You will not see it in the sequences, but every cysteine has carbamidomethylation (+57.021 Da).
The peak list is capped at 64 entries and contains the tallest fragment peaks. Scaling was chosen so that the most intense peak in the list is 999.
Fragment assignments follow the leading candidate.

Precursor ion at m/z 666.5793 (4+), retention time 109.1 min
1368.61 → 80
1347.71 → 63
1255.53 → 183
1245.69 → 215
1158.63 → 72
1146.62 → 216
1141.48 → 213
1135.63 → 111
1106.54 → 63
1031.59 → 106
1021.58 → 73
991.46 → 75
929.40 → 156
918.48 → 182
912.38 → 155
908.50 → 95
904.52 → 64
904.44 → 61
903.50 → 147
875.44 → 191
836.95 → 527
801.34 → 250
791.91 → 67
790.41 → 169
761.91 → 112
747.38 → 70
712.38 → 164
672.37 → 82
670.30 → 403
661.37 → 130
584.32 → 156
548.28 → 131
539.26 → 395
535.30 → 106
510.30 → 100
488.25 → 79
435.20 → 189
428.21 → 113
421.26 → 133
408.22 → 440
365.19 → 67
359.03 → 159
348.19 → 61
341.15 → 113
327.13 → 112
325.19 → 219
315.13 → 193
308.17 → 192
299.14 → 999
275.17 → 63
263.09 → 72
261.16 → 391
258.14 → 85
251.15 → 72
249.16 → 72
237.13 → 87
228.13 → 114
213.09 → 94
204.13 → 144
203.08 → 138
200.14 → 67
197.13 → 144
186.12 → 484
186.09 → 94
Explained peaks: 186.12 = y2-H2O, 203.08 = b2, 204.13 = y2, 261.16 = y3, 308.17 = internal AVH, 325.19 = internal PVQ, 341.15 = internal PDQ, 348.19 = internal YIA, 365.19 = internal HIN, 408.22 = y4, 421.26 = internal IAVH, 488.25 = internal PVQY, 539.26 = y5, 584.32 = b6, 670.30 = y6, 672.37 = internal PVQYIA, 712.38 = b7, 761.91 = b14++, 801.34 = y7, 875.44 = b8, 912.38 = y8-NH3, 929.40 = y8, 1141.48 = y10, 1158.63 = b11, 1255.53 = y11, 1368.61 = y12
Assignment: AMGKPVQYIAVHINPDQMMMFGGK
Probability correct: 99%
Modifications: none
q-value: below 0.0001
Source protein: Macrophage migration inhibitory factor (mif, E1UJ68)
Location: 30-53
Species: Dicentrarchus labrax
Measured neutral mass: 2662.288 Da
Residues the ladder does not order: A1-M2, G3-V6, I9-V11, P15-D16, G23-K24

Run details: The sample was prepared from Dicentrarchus labrax. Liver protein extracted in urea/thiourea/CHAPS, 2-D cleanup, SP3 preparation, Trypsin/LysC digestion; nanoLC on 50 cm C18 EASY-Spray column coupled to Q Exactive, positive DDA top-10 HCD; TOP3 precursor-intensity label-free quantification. Cleavage enzyme: trypsin. The mass spectrometer used for acquisition was Q Exactive.